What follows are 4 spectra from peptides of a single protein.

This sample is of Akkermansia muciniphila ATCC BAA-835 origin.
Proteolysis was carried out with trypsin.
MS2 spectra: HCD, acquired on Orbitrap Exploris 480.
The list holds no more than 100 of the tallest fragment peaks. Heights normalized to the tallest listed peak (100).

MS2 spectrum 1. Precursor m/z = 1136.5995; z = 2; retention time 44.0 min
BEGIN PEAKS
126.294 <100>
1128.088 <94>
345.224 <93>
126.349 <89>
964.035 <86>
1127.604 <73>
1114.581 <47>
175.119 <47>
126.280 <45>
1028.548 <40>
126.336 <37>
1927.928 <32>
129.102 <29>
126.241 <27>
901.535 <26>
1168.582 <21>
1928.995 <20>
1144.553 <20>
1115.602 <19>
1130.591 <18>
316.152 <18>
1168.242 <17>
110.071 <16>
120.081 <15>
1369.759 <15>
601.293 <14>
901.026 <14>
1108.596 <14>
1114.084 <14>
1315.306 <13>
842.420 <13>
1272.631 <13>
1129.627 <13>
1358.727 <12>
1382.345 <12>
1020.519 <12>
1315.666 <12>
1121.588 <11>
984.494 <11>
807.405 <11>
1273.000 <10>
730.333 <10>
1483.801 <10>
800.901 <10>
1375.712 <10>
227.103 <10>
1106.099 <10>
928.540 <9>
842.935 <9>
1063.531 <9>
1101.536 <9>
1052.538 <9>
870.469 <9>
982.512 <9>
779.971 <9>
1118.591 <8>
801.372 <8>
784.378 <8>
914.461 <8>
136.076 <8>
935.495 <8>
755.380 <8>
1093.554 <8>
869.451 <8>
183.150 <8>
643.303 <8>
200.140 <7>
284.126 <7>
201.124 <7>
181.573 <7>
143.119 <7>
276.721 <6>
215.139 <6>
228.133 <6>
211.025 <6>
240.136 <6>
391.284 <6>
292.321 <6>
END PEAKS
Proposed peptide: SEEVREALTEQLNTIVDAVR - 99%
Interpreted peaks: 175.119 y1; 345.224 y3; 1358.727 y12; 964.035 y17²⁺; 1028.548 y18²⁺; 601.293 b5; 730.333 b6; 801.372 b7; 914.461 b8; 1144.553 b10; 1272.631 b11; 800.901 b14²⁺; 1927.928 b17; 870.469 y8-NH3; 1127.604 precursor-H2O²⁺; 1128.088 precursor-NH3²⁺

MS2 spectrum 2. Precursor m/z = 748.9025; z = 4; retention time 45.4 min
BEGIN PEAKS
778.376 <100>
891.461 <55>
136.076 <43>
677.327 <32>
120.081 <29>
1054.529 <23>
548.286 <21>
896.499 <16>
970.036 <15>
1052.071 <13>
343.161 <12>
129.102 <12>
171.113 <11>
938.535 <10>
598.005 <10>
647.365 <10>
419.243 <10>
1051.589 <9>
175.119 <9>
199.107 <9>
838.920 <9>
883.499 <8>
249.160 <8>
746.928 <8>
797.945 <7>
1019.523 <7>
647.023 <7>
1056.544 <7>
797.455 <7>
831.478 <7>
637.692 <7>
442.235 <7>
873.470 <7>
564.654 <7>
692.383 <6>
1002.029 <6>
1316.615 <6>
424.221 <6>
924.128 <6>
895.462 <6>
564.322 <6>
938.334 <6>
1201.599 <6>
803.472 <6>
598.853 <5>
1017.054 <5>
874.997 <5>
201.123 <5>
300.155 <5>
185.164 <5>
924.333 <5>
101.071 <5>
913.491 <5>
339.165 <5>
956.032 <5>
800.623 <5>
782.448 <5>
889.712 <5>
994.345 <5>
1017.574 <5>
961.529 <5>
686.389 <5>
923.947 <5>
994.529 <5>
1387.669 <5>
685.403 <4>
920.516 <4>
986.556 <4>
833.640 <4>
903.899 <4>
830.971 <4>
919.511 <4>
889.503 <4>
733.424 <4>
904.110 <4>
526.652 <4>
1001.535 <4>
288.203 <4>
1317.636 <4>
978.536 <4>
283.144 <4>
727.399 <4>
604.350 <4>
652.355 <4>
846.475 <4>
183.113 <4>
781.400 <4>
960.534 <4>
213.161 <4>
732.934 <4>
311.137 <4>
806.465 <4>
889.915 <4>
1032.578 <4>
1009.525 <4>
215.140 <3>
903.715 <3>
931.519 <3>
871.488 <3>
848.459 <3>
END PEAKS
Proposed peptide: TPGSVTAIRPLKDGVIADFYITEEMLR - 99%
Interpreted peaks: 175.119 y1; 288.203 y2; 419.243 y3; 548.286 y4; 677.327 y5; 339.165 y5²⁺; 778.376 y6; 891.461 y7; 1054.529 y8; 1201.599 y9; 1316.615 y10; 1387.669 y11; 199.107 b2; 343.161 b4; 442.235 b5; 727.399 b8; 883.499 b9; 746.928 b15²⁺; 803.472 b16²⁺; 896.499 b18²⁺; 598.005 b18³⁺; 970.036 b19²⁺; 647.023 b19³⁺; 424.221 b5-H2O; 961.529 b19-NH3²⁺; 171.113 a2; 183.113 VT-H2O internal; 185.164 VI-CO internal; 201.123 VT internal; 213.161 VI internal; 215.140 IT internal; 283.144 FY-CO internal; 300.155 IAD internal; 311.137 FY internal; 120.081 F immonium; 136.076 Y immonium

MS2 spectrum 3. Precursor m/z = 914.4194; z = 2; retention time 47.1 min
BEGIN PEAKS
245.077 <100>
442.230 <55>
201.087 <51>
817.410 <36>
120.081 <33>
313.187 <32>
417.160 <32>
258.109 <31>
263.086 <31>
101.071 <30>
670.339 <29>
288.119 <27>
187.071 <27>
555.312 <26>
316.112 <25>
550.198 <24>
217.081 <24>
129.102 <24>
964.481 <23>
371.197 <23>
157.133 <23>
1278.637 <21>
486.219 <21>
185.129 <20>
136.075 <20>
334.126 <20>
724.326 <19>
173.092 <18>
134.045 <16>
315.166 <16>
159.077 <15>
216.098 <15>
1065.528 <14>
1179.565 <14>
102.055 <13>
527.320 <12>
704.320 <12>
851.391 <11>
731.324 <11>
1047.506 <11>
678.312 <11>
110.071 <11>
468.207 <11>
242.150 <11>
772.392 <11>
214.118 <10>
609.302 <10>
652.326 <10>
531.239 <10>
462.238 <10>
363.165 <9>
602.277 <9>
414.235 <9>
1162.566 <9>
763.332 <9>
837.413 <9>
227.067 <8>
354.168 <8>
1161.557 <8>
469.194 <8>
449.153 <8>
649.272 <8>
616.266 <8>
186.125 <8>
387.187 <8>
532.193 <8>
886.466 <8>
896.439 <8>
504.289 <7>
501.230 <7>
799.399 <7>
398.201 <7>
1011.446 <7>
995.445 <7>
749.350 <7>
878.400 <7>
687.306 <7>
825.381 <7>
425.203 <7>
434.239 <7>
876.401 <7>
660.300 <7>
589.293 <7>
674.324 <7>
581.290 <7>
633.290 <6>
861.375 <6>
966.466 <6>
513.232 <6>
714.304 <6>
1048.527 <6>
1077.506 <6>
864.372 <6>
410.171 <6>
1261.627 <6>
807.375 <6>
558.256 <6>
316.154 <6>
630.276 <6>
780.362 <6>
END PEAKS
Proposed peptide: ALQELDFFTNVTDAED - 99%
Interpreted peaks: 134.045 y1; 263.086 y2; 334.126 y3; 449.153 y4; 550.198 y5; 649.272 y6; 864.372 y8; 1011.446 y9; 185.129 b2; 313.187 b3; 442.230 b4; 555.312 b5; 670.339 b6; 817.410 b7; 964.481 b8; 1065.528 b9; 1179.565 b10; 1278.637 b11; 245.077 y2-H2O; 316.112 y3-H2O; 532.193 y5-H2O; 425.203 b4-NH3; 652.326 b6-H2O; 799.399 b7-H2O; 1047.506 b9-H2O; 1161.557 b10-H2O; 1261.627 b11-NH3; 157.133 a2; 414.235 a4; 527.320 a5; 159.077 DA-CO internal; 173.092 AE-CO internal; 186.125 NV-CO internal; 187.071 DA internal; 201.087 AE internal; 214.118 NV internal; 216.098 TN internal; 217.081 TD internal; 242.150 LQ internal; 258.109 QE internal; 288.119 TDA internal; 315.166 TNV internal; 363.165 FTN internal; 387.187 VTDA internal; 410.171 DFF internal; 417.160 TDAE internal; 462.238 FTNV internal; 486.219 QELD internal; 101.071 Q immonium; 102.055 E immonium; 120.081 F immonium; 1162.566 b10-H2O iso1

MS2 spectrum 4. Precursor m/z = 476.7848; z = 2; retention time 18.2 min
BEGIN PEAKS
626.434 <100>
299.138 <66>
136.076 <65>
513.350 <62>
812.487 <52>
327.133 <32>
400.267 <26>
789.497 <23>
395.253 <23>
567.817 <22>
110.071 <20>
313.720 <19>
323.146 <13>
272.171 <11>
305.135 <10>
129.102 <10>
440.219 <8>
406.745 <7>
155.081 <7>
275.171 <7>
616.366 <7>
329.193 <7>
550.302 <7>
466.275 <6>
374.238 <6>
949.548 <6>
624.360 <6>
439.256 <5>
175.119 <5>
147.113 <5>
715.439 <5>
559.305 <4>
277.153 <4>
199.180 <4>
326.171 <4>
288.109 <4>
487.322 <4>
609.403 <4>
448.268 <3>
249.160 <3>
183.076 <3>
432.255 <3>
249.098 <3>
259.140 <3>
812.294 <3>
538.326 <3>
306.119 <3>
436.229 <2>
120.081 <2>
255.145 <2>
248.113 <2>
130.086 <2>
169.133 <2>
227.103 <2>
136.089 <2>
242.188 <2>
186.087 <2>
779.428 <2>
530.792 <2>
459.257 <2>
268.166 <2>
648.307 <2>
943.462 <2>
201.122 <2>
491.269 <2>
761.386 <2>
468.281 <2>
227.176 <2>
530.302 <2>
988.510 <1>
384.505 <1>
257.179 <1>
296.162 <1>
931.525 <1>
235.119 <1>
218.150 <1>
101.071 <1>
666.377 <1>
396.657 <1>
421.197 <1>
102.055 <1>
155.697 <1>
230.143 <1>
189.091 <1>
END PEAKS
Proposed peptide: YYLIKPR - 99%
Interpreted peaks: 175.119 y1; 272.171 y2; 400.267 y3; 513.350 y4; 257.179 y4²⁺; 626.434 y5; 313.720 y5²⁺; 789.497 y6; 395.253 y6²⁺; 327.133 b2; 440.219 b3; 255.145 y2-NH3; 609.403 y5-NH3; 299.138 a2; 199.180 LI-CO internal; 227.176 LI internal; 242.188 IK internal; 249.160 YL-CO internal; 277.153 YL internal; 136.076 Y immonium

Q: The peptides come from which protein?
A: Cell shape-determining protein MreB (mreB, B2UP08).

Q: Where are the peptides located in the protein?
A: TPGSVTAIRPLKDGVIADFYITEEMLR (63-89), YYLIKPR (99-105), SEEVREALTEQLNTIVDAVR (249-268), ALQELDFFTNVTDAED (328-343).

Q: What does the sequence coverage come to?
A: 70 of 343 residues covered (20%).